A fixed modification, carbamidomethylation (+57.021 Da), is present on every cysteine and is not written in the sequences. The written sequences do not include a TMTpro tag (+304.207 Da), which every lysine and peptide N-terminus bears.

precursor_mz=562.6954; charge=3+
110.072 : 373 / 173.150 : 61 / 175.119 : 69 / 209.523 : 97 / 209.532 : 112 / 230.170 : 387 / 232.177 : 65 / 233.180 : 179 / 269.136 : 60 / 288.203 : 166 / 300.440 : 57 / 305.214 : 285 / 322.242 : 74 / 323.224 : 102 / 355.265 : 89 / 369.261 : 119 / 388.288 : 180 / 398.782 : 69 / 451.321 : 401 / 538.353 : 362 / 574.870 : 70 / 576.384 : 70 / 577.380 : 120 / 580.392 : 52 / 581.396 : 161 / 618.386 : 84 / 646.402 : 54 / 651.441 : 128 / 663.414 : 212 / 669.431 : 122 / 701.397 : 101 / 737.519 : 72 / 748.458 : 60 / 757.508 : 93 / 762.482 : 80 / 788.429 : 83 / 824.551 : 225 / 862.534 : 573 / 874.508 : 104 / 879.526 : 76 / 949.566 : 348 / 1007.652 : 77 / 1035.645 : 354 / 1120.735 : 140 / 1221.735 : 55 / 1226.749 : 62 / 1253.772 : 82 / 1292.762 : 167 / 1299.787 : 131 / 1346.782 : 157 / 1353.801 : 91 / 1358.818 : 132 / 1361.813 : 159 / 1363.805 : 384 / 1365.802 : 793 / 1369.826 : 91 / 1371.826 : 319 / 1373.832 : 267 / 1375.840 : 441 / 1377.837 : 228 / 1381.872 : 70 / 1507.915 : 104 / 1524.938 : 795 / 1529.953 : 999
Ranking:
1) KSPNLSK - 0.98
Modifications: only the fixed ones | Elemental formula: C57[13C]21H135N13[15N]6O20 | Precursor neutral mass: 1685.064 Da | Order not fixed by the main ion series: P3-N4
Peaks accounted for: 451.32 y1, 538.35 y2, 651.44 y3, 862.53 y5, 949.57 y6, 737.52 b1, 369.26 b1^2, 824.55 b2, 1035.65 b4, 574.87 b5^2, 618.39 b6^2, 748.46 y4-NH3, 1007.65 a4, 305.21 intact tag

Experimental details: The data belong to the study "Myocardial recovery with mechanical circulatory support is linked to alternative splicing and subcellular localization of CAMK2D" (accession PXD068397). Biological source: Homo sapiens. Proteolytic enzyme: trypsin. Instrument of acquisition: Q Exactive HF-X. Peaks come from MaxQuant's processed lists, in which most multiply charged fragments are given as 1+.